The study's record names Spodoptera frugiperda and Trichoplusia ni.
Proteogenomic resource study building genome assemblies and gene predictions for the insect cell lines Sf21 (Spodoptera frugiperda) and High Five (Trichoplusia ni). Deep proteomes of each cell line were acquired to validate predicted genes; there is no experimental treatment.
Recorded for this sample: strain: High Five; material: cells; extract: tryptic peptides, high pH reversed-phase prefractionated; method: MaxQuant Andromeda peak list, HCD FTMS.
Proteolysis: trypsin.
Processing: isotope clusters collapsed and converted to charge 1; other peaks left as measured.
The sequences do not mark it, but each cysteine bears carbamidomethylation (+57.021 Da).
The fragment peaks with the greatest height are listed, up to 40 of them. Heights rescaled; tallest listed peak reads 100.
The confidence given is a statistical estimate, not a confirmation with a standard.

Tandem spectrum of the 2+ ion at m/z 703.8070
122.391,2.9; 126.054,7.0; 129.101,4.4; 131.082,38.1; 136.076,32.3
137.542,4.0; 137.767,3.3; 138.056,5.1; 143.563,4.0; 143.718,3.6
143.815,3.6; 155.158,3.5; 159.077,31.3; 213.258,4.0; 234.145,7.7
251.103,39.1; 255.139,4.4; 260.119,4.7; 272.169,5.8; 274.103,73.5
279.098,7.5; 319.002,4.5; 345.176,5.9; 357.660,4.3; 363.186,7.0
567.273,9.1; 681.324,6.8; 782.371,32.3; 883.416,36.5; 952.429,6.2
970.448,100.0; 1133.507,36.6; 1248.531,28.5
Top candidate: SADYSTTNGFESK
Certainty: 99%
Elemental formula: C59H87N15O25; Intensity explained: 89%; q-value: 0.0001; Organism: Trichoplusia ni; Measured neutral mass: 1405.599 Da; Order not fixed by the main ion series: S1-A2, G9-F10, S12-K13
Peak labels:
122.391,2.9 (n/a); 126.054,7.0 (n/a); 129.101,4.4 (y1-18); 131.082,38.1 (a2); 136.076,32.3 (imm Y)
137.542,4.0 (n/a); 137.767,3.3 (n/a); 138.056,5.1 (n/a); 143.563,4.0 (n/a); 143.718,3.6 (n/a)
143.815,3.6 (n/a); 155.158,3.5 (n/a); 159.077,31.3 (b2); 213.258,4.0 (n/a); 234.145,7.7 (y2)
251.103,39.1 (int YS); 255.139,4.4 (n/a); 260.119,4.7 (n/a); 272.169,5.8 (n/a); 274.103,73.5 (b3)
279.098,7.5 (int DY); 319.002,4.5 (n/a); 345.176,5.9 (y3-18); 357.660,4.3 (n/a); 363.186,7.0 (y3)
567.273,9.1 (y5); 681.324,6.8 (y6); 782.371,32.3 (y7); 883.416,36.5 (y8); 952.429,6.2 (y9-18)
970.448,100.0 (y9); 1133.507,36.6 (y10); 1248.531,28.5 (y11)